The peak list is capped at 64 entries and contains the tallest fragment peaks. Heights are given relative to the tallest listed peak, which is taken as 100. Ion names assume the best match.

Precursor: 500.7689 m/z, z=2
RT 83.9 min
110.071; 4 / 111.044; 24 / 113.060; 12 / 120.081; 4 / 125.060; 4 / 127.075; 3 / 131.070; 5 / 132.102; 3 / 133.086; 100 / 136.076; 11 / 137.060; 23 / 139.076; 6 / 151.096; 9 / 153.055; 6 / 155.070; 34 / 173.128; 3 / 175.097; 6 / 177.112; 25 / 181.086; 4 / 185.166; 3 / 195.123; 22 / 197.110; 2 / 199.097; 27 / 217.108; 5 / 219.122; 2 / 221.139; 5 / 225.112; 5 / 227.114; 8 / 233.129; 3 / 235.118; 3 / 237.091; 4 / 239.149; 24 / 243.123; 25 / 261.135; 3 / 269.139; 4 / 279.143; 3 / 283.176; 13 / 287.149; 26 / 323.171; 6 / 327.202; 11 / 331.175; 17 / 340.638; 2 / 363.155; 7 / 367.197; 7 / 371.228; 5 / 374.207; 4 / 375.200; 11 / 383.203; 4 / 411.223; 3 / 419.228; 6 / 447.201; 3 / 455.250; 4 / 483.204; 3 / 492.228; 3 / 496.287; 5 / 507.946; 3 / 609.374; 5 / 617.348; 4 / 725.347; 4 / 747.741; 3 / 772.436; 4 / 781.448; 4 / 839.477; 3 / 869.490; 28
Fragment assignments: 227.114 y2+ +HA; 383.203 y4+ +GV; 496.287 y5+ +I; 609.374 y6+ +L; 772.436 y7+ +Y; 869.490 y8+ +P; 110.071 Imm-H; 136.076 Imm-Y
Sequence: MPYLIGVHA (0.90)
Cleavages seen: 6 of 8; Source protein: DENN domain-containing protein 1C (DENND1C, Q8IV53); Location: 263-271; Taxon: Homo sapiens; Observed mass: 999.523 Da; Stretches of unproven order: G6-V7, H8-A9

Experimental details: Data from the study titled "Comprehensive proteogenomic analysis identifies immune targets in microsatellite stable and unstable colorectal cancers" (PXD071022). Source species: Homo sapiens. The sample: material: primary tumor tissue (large intestine); clinical group: mucinous adenocarcinoma; extract: HLA class I peptides (W6/32 immunoprecipitation). The experiment did not involve protease digestion of the sample. Instrument for these spectra: Orbitrap Ascend.